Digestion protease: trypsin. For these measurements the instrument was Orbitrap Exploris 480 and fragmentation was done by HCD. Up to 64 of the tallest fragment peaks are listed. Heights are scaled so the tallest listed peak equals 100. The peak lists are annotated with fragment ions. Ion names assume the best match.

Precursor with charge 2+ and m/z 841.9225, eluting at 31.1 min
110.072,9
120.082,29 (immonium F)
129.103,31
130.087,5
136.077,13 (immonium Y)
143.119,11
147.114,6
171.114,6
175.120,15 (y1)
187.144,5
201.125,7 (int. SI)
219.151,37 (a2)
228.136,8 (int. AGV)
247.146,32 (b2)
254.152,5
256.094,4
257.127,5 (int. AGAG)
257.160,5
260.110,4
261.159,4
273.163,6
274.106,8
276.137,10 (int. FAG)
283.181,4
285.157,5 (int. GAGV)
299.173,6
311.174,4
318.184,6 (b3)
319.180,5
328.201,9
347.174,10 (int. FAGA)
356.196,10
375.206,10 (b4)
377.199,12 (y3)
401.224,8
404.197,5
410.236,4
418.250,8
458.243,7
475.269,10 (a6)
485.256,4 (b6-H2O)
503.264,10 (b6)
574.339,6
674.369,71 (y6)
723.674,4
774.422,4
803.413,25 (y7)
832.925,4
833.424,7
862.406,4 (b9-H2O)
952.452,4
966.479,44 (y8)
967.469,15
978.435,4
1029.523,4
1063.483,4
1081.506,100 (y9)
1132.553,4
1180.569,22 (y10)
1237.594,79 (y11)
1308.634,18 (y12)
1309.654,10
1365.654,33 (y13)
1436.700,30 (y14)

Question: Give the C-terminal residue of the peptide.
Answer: R (arginine).

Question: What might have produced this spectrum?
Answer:
  VFAGAGVDYEPSIMAR 0.99

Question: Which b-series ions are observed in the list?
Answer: b2, b3, b4 and b6.

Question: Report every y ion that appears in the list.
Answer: y1, y3, y6, y7, y8, y9, y10, y11, y12, y13 and y14.

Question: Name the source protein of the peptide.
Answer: Lytic murein transglycosylase (C3Y92_17250, A0A4P6HQA3, Solidesulfovibrio carbinolicus), residues 77 to 92.

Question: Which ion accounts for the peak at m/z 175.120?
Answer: The annotation at m/z 175.120 is y1, which stands for the last residue (R), charge 1+.